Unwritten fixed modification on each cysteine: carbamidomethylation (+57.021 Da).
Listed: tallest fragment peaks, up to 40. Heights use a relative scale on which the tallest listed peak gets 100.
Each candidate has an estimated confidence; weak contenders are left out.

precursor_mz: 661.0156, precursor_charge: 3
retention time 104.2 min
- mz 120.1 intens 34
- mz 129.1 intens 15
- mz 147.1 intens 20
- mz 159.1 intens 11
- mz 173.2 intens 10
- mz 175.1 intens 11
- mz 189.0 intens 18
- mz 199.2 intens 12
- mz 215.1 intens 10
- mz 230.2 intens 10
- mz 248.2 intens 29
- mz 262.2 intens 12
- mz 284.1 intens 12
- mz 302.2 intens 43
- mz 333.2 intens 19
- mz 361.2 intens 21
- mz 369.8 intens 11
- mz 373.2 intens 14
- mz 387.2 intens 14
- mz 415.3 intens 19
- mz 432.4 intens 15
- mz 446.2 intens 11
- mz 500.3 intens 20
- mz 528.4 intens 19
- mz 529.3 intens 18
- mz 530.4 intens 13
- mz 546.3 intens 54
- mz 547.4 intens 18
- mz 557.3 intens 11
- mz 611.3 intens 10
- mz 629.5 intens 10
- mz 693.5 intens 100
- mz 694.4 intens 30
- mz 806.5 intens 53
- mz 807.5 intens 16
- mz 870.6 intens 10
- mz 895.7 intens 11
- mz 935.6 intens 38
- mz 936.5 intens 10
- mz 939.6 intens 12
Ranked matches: {"MGLLLTDGSSAELFNALTK": "firm, 99%"}
Monoisotopic mass: 1980.0238 Da
Error: +0.6 ppm
Backbone bonds with an ion: 13 of 18
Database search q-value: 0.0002
From protein: Catalase (HKX05_19820, A0A7Y7QYC4)
Neutral mass: 1980.025 Da
Stretches of unproven order: M1-G2, D7-A11
Explained peaks: 120.1 = imm F; 129.1 = y_1-H2O; 147.1 = y_1; 189.0 = b_2; 230.2 = y_2-H2O; 248.2 = y_2; 284.1 = b_3-H2O; 302.2 = b_3; 361.2 = y_3; 387.2 = a_4; 415.3 = b_4; 432.4 = y_4; 500.3 = a_5; 528.4 = b_5; 546.3 = y_5; 611.3 = b_6-H2O; 629.5 = b_6; 693.5 = y_6; 694.4 = y_6 isotope; 806.5 = y_7; 807.5 = y_7 isotope; 935.6 = y_8; 936.5 = y_8 isotope

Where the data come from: Species listed for the study: Rhizobium sp. Leaf68 and Sphingomonas sp. Leaf257. Digestion protease: trypsin. Mass spectrometer: Orbitrap Fusion. Fragmentation method: HCD. MS2 resolution: low (0.5 m/z tolerance).